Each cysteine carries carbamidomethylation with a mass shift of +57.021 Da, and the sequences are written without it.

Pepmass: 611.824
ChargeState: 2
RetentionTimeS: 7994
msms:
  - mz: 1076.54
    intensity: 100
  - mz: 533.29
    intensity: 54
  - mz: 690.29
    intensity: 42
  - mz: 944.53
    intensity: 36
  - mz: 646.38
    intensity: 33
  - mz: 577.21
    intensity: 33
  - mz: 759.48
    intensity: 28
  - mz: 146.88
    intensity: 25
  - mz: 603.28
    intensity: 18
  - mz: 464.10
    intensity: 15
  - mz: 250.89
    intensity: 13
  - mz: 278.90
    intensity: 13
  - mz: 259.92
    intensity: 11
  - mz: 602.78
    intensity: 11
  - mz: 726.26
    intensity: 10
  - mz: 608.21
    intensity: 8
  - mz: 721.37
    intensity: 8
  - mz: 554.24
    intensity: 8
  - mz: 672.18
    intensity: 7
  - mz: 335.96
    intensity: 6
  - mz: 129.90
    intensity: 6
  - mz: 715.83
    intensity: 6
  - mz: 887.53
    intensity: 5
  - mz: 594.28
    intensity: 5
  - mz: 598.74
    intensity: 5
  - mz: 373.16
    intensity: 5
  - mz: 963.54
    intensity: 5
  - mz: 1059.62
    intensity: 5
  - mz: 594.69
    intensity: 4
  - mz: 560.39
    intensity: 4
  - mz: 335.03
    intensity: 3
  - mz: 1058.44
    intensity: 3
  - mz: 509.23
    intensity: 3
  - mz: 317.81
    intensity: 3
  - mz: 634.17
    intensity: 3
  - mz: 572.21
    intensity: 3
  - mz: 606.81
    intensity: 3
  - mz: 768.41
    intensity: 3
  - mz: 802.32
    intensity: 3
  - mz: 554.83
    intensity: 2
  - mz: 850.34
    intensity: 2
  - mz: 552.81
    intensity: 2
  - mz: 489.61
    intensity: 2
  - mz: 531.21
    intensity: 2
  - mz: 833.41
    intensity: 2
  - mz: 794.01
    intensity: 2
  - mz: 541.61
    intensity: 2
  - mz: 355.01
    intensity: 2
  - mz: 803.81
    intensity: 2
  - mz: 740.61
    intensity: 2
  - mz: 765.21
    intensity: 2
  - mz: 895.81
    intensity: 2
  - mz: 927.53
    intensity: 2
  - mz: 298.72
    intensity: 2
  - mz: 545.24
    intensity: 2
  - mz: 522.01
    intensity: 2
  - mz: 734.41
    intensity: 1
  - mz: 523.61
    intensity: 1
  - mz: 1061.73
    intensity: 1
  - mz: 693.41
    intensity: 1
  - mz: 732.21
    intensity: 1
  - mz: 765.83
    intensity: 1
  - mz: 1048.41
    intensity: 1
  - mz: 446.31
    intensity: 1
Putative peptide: DYGQLICLIK
Chance of being right: 99%
Close rivals: none close
Mods: only the fixed ones
Molecular formula: C55H91N13O16S
Share of listed intensity explained: 72%
Backbone bonds with an ion: 9 of 9
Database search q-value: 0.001
Residues the ladder does not order: none
Marked peaks: y1 146.88 | b2 278.90 | b3 335.96 | y3 373.16 | b4 464.10 | y4 533.29 | y9^2+ 554.24 | b5 577.21 | parent-H2O^2+ 602.78 | y5 646.38 | b6 690.29 | y6 759.48 | b7 850.34 | y7 887.53 | y8 944.53 | b8 963.54 | b9-H2O 1058.44 | b9-NH3 1059.62 | b9 1076.54

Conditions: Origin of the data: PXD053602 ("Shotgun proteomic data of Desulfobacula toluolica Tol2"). The material is from Desulfobacula toluolica Tol2. Sample conditions: strain: Tol2; material: cells. The protease here was trypsin. Which instrument? Bruker Daltonics amaZon series. Fragment tolerance: 0.5 m/z.